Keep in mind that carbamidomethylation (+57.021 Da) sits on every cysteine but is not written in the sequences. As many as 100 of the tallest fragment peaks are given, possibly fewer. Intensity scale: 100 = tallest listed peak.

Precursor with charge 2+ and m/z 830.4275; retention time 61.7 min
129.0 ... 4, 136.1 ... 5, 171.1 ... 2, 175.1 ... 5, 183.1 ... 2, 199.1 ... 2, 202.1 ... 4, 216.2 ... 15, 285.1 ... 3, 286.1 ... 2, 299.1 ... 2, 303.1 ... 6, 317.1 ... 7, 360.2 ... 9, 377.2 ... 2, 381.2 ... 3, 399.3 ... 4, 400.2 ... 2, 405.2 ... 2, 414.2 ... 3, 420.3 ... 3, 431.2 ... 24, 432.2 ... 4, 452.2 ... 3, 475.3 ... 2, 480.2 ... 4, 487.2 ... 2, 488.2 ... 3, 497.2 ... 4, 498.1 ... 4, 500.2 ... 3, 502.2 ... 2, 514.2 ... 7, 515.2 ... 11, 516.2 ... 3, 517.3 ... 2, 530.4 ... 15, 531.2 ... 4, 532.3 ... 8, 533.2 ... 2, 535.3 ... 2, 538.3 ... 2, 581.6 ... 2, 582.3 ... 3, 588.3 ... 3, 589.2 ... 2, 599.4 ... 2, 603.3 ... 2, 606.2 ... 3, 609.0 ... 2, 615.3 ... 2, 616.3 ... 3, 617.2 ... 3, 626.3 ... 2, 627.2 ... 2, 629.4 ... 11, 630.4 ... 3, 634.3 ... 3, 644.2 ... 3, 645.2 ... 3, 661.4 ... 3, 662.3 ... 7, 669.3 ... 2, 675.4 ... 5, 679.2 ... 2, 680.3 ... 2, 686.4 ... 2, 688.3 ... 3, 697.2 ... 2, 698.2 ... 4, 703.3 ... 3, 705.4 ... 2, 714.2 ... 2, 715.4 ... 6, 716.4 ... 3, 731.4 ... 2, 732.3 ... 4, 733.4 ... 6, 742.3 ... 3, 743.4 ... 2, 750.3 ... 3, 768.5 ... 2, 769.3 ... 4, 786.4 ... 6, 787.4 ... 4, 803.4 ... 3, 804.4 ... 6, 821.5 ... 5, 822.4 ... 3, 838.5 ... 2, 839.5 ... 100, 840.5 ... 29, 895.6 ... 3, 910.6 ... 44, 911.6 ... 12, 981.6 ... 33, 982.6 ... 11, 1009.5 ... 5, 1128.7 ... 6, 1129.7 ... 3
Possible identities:
1. TNSNDFAAPIVVAGQR - 99%
PTMs: none; Theoretical neutral mass: 1658.8376 Da; Error: +1.7 ppm; Matched intensity: 66%; Cleavages seen: 10 of 15; Order not shown by the fragments: T1-N2, S3-D5, P9-I10, G14-Q15
Interpreted peaks: 175.1 (y1) | 360.2 (y3) | 431.2 (y4) | 530.4 (y5) | 629.4 (y6) | 839.5 (y8) | 910.6 (y9) | 981.6 (y10) | 1128.7 (y11) | 216.2 (b2) | 532.3 (b5) | 679.2 (b6) | 750.3 (b7) | 199.1 (b2-NH3) | 399.3 (b4-H2O) | 514.2 (b5-H2O) | 515.2 (b5-NH3) | 661.4 (b6-H2O) | 662.3 (b6-NH3) | 732.3 (b7-H2O) | 733.4 (b7-NH3) | 803.4 (b8-H2O) | 804.4 (b8-NH3) | 432.2 (y4 13C) | 516.2 (b5-NH3 13C) | 531.2 (y5 13C) | 533.2 (b5 13C) | 630.4 (y6 13C) | 840.5 (y8 13C) | 911.6 (y9 13C) | 982.6 (y10 13C) | 1129.7 (y11 13C)

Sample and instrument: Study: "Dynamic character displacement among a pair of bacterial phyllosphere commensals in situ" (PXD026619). Species listed for the study: Rhizobium sp. Leaf68 and Sphingomonas sp. Leaf257. For digestion, trypsin was used. Instrument used: Orbitrap Fusion. Fragmentation used: HCD. Fragments were measured at unit resolution, so match them within 0.5 m/z.